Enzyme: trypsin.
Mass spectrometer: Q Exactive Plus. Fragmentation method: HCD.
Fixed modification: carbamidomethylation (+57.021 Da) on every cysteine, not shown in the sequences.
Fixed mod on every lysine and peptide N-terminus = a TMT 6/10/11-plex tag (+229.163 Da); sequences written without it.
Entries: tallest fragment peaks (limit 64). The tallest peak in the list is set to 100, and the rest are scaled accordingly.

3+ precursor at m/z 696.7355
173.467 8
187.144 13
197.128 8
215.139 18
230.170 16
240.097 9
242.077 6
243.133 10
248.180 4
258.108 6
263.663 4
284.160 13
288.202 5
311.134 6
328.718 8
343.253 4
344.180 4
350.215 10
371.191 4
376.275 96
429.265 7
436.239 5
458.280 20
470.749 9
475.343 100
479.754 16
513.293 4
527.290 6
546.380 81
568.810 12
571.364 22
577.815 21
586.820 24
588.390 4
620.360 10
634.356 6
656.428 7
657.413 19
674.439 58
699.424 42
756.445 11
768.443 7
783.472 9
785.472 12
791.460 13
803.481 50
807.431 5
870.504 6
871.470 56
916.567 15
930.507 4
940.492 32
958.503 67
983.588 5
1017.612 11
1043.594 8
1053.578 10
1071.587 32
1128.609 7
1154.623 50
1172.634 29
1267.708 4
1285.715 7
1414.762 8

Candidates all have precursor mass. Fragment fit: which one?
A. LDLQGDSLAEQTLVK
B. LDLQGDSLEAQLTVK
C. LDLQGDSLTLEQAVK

C, LDLQGDSLTLEQAVK. The counts of b and y ions that match are 11 for A, 11 for B and 18 for C.

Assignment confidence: 0.99
Peak identities: LT-CO internal at 187.14; LT-H2O internal at 197.13; LT internal at 215.14; tag ion at 230.17; EQ-H2O internal at 240.10; LE internal at 243.13; EQ internal at 258.11; b1 at 343.25; TLE internal at 344.18; LEQ internal at 371.19; y1 at 376.28; b2 at 458.28; y2 at 475.34; y3 at 546.38; b3 at 571.36; y4-H2O at 656.43; y4-NH3 at 657.41; y4 at 674.44; b4 at 699.42; b5 at 756.45; y5-H2O at 785.47; y5 at 803.48; b6 at 871.47; y6 at 916.57; a7 at 930.51; b7-H2O at 940.49; b7 at 958.50; y7 at 1017.61; a8 at 1043.59; b8-H2O at 1053.58; b8 at 1071.59; b9-H2O at 1154.62; b9 at 1172.63; b10-H2O at 1267.71; b10 at 1285.72; b11 at 1414.76